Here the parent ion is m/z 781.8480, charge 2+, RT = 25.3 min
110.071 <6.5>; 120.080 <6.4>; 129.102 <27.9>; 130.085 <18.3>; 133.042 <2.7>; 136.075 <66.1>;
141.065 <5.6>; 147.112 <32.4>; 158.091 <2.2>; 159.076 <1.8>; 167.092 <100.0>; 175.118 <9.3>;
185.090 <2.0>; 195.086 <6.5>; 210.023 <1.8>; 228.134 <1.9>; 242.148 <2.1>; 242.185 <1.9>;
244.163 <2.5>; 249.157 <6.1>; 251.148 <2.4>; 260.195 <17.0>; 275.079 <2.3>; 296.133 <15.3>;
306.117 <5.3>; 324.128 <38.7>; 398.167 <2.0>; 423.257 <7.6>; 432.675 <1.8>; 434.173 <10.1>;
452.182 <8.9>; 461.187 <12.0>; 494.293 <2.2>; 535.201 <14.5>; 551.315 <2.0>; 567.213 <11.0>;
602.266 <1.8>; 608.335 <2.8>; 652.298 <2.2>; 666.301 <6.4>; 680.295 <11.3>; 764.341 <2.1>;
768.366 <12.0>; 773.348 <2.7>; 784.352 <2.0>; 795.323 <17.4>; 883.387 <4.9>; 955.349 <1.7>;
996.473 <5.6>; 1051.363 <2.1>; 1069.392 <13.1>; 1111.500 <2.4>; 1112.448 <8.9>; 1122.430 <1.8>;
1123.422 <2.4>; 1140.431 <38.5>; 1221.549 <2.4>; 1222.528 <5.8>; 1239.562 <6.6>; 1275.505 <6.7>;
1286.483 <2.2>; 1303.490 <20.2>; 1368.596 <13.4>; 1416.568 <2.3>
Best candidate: H(+57.02)EQDLDC(+57.02)GGAYIK
Probability correct: 0.65
Other contenders: (+57.02)-HEQDLDC(+57.02)GGAYIK, probability 0.20
Positional isomers that this scan does not fully resolve.
Species: Phaeodactylum tricornutum
Neutral mass: 1561.681 Da
Ion assignments for the first candidate: Imm-H at 110.071, y_1-H2O at 129.102, y_1-NH3 at 130.085, Imm-C(cam) at 133.042, Imm-Y at 136.075, y_1 at 147.112, a_1 at 167.092, y_2-H2O at 242.185, y_2 at 260.195, int(C(+57.02)GG) at 275.079, a_2 at 296.133, b_2-H2O at 306.117, b_2 at 324.128, b_6 2+ at 398.167, y_3 at 423.257, b_3-H2O at 434.173, b_3 at 452.182, y_4 at 494.293, b_9 2+ at 535.201, y_5 at 551.315, b_4 at 567.213, y_6 at 608.335, a_5 at 652.298, b_5 at 680.295, y_7 at 768.366, b_6 at 795.323, y_8 at 883.387, b_7 at 955.349, y_9 at 996.473, b_9 at 1069.392, y_10 at 1111.500, b_10-H2O at 1122.430, b_10 at 1140.431, y_11-H2O at 1221.549, y_11-NH3 at 1222.528, y_11 at 1239.562, a_11 at 1275.505, b_11 at 1303.490, y_12 at 1368.596, b_12 at 1416.568

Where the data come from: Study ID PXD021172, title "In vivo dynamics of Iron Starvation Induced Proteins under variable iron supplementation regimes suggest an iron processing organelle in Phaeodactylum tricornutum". Sample: Phaeodactylum tricornutum. The protease here was trypsin. Instrument | Q Exactive Plus.